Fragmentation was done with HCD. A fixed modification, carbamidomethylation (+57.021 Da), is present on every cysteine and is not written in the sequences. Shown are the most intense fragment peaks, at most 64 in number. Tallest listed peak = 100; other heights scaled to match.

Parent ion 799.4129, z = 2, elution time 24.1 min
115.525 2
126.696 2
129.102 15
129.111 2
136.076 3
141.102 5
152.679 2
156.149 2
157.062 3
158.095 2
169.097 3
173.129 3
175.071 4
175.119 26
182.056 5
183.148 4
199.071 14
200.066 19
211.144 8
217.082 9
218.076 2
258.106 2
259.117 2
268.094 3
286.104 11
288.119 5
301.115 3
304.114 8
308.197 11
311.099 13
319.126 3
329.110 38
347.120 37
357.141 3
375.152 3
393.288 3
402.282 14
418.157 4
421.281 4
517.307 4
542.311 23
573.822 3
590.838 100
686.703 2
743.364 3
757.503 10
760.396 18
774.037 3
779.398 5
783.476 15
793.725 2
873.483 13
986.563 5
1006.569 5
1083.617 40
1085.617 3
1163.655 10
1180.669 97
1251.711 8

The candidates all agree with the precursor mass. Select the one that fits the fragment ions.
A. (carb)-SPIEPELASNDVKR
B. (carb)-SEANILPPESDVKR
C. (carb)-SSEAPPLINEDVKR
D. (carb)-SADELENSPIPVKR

The answer is C, (carb)-SSEAPPLINEDVKR. Matches (b and y ions) = 3 for A, 3 for B, 14 for C and 2 for D.

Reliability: firm
Labelled peaks: internal-AP-CO 141.102, internal-AP 169.097, y1 175.119, internal-PL-CO 183.148, internal-SE-H2O 199.071, b2-H2O 200.066, internal-PL 211.144, internal-SE 217.082, b2 218.076, internal-SEA 288.119, internal-PPL 308.197, a3 319.126, b3-H2O 329.110, b3 347.120, y3 402.282, b4 418.157, internal-PPLI 421.281, y4 517.307, y9^2+ 542.311, y10^2+ 590.838, y6-NH3 743.364, y6 760.396, y7 873.483, y8 986.563, y9 1083.617, y10 1180.669, y11 1251.711